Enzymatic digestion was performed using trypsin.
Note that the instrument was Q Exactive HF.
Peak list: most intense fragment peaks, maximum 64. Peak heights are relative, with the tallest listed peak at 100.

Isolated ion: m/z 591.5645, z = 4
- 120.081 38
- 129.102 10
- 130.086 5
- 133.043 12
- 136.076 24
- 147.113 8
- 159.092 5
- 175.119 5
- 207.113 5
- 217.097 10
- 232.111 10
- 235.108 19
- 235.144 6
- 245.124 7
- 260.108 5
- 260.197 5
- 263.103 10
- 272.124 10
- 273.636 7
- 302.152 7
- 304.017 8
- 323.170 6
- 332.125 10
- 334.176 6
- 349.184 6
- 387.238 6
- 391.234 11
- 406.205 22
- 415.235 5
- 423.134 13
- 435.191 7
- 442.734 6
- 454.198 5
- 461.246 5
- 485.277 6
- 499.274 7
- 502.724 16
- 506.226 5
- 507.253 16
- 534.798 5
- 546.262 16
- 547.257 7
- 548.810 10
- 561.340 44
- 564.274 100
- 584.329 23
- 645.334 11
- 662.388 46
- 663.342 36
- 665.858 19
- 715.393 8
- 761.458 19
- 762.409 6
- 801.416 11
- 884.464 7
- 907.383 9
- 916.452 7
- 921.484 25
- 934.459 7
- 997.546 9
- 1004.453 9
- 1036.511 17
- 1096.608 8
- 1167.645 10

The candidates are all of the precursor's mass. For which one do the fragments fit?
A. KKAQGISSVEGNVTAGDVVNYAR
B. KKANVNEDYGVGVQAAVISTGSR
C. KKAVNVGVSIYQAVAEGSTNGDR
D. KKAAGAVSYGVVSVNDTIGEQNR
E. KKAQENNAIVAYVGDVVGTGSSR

Result: E, KKAQENNAIVAYVGDVVGTGSSR. b and y ions matched: 2 for A, 3 for B, 3 for C, 4 for D and 20 for E.

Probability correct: 0.99
What each peak is: 129.102 b(2)++, 136.076 immonium Y, 175.119 y(1)+, 207.113 int. AY-CO, 235.108 int. AY, 245.124 y(2)-NH3+, 272.124 int. VGD, 273.636 y(6)-H2O++, 323.170 y(7)-H2O++, 334.176 int. VAY, 349.184 y(3)+, 406.205 y(4)+, 435.191 int. YVGD, 442.734 b(8)++, 499.274 b(9)++, 507.253 y(5)+, 546.262 y(6)-H2O+, 548.810 b(10)++, 564.274 y(6)+, 584.329 b(11)++, 645.334 y(7)-H2O+, 663.342 y(7)+, 665.858 b(12)++, 715.393 b(13)++, 762.409 y(8)+, 801.416 b(15)++, 884.464 b(8)+, 916.452 y(10)-H2O+, 934.459 y(10)+, 997.546 b(9)+, 1096.608 b(10)+, 1167.645 b(11)+